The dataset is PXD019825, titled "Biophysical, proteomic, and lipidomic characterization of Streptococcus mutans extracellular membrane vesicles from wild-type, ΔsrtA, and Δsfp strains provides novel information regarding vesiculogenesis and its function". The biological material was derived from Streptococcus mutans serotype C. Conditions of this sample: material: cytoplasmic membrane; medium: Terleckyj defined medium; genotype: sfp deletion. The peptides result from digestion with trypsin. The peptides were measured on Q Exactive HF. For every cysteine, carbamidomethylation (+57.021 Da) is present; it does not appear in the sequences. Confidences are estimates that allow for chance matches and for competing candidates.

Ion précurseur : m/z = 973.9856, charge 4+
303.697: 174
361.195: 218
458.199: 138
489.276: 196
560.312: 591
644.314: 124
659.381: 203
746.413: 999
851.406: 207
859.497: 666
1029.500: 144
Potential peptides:
1. NTSIFIKNEFTFYDEDGKPINFDNALLSVASLNR 60%
Observed mass: 3891.913 Da
Marked peaks:
ion	m/z
y4	489.276
y5	560.312
y6	659.381
y7	746.413
y8	859.497